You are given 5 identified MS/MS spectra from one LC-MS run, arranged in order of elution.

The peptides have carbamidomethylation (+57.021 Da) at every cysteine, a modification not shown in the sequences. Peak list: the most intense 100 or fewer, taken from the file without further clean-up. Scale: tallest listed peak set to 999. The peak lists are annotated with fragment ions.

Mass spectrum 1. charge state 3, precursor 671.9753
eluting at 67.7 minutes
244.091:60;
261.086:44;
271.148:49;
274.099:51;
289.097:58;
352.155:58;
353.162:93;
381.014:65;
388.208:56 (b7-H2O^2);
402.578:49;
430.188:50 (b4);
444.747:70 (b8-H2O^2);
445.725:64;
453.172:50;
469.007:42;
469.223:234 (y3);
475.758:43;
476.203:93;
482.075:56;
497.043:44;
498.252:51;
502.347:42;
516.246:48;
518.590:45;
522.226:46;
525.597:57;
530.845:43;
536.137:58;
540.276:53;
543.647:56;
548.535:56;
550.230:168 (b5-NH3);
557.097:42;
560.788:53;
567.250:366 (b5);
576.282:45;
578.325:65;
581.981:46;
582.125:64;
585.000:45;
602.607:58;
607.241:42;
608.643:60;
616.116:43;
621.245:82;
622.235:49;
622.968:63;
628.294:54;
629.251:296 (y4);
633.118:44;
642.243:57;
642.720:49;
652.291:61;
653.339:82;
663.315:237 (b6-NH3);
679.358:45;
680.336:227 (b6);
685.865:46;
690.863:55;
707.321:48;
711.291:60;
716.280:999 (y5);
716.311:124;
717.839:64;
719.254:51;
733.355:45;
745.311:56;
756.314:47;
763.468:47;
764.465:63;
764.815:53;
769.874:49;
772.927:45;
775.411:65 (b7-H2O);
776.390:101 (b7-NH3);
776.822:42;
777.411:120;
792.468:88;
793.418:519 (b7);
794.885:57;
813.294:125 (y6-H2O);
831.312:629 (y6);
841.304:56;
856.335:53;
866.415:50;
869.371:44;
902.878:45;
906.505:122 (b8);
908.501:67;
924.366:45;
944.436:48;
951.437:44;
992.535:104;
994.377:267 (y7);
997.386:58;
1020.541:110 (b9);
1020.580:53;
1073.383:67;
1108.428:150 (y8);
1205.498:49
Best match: NTDVHLLLNYDSCYMR 0.99

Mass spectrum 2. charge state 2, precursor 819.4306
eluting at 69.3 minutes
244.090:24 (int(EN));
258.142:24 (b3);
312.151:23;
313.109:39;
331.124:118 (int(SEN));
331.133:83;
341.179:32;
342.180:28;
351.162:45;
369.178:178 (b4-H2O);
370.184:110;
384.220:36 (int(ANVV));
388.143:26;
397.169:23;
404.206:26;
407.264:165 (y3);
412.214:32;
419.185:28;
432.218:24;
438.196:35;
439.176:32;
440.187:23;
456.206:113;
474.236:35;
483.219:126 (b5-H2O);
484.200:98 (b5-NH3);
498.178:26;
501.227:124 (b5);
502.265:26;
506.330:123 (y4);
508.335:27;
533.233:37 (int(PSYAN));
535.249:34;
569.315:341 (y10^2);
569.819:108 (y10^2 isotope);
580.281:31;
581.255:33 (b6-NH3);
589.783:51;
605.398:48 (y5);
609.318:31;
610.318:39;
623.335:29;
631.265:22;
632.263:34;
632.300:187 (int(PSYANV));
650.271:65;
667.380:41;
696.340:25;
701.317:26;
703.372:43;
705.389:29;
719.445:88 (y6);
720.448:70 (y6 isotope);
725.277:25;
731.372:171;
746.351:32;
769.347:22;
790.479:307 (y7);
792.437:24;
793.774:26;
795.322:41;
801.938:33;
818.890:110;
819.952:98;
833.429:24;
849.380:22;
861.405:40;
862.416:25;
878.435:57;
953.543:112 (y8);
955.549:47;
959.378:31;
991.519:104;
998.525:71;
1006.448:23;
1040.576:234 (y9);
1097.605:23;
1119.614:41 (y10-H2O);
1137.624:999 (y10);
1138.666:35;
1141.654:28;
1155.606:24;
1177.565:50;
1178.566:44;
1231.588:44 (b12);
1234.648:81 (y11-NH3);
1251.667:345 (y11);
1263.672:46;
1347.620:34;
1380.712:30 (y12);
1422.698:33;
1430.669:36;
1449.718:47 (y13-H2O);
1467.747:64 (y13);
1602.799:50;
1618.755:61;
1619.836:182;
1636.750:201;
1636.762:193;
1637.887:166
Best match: GLSENPSYANVVFLK 0.99

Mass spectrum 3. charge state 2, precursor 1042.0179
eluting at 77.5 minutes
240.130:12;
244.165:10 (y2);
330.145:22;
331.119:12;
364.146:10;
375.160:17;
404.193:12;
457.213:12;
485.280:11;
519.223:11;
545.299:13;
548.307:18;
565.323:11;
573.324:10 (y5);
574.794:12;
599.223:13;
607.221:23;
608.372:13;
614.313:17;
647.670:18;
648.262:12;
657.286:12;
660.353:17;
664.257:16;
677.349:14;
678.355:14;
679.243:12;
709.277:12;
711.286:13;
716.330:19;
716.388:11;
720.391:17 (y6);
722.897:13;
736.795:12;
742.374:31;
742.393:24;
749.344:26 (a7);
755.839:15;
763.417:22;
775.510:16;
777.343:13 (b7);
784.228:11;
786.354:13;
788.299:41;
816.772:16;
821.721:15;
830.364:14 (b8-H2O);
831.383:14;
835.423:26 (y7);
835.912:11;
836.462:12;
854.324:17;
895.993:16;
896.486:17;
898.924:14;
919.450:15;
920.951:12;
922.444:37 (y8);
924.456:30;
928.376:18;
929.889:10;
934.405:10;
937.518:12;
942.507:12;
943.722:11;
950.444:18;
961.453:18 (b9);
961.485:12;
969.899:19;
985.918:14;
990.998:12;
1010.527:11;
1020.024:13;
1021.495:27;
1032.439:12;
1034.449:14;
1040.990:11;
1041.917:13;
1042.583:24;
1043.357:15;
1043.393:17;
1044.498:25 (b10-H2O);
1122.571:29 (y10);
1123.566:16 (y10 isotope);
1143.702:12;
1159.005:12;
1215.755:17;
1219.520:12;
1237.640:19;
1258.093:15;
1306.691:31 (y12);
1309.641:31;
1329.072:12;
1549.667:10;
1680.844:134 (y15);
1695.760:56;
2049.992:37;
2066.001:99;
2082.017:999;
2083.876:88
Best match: ISSDPNYALTVSDFSELPK 0.90

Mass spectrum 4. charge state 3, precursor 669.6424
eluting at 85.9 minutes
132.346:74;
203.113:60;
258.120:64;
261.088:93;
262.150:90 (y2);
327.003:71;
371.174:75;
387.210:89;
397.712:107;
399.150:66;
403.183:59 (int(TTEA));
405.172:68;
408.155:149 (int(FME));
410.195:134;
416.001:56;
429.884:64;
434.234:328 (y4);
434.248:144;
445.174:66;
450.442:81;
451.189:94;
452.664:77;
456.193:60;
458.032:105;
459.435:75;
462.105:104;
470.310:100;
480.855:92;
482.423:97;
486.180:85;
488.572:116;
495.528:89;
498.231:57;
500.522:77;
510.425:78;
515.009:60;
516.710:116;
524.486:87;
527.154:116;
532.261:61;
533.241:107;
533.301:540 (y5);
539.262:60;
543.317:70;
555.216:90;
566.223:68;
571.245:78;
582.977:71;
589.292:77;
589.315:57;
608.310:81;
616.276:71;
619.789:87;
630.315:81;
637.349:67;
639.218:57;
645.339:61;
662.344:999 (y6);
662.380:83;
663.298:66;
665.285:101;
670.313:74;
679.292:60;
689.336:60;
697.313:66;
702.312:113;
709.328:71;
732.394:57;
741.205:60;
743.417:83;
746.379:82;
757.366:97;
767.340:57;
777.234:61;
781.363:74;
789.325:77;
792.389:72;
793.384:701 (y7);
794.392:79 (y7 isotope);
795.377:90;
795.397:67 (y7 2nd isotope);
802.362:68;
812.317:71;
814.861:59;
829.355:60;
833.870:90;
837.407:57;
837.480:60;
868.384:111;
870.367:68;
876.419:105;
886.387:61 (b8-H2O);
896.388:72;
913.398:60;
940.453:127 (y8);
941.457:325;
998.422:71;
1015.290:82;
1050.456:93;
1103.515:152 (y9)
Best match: WVTTEAESYFMEVATSR 0.99

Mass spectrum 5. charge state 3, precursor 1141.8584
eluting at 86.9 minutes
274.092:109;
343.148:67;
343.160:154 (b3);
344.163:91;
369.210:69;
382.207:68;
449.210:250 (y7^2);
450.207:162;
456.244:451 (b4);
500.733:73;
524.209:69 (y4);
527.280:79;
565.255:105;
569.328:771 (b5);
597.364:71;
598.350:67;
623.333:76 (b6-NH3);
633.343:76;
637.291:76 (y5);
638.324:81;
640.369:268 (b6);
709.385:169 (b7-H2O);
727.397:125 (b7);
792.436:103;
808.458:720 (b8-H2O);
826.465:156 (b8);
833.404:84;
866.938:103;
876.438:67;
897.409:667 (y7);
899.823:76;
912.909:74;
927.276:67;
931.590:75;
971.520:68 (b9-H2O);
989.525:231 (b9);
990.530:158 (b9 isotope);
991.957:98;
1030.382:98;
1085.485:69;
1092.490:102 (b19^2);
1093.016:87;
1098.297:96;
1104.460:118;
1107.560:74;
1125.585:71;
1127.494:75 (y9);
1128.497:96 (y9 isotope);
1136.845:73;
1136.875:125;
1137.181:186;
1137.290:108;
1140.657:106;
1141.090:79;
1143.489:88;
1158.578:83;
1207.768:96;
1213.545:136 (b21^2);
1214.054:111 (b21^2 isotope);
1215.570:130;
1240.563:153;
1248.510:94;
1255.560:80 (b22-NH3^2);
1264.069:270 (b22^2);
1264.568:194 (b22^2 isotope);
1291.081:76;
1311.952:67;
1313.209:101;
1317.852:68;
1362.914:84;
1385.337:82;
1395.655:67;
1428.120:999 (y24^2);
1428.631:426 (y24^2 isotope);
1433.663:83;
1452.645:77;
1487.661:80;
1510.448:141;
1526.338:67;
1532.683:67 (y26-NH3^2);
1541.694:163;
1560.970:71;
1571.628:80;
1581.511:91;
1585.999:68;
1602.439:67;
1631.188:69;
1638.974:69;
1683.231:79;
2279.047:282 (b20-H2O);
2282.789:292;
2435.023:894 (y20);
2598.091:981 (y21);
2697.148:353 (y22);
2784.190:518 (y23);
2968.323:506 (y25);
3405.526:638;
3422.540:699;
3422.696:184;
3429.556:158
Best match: DINLIASVYPETHYDSYDSLETPYISM(ox)DR 0.90

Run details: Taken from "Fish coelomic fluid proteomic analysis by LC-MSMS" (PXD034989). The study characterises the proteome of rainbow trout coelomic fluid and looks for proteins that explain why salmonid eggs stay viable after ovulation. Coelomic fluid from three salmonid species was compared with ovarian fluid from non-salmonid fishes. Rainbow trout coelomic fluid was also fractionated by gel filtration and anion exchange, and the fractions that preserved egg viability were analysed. Proteins were proteolysed with trypsin. Spectrometer: timsTOF Pro.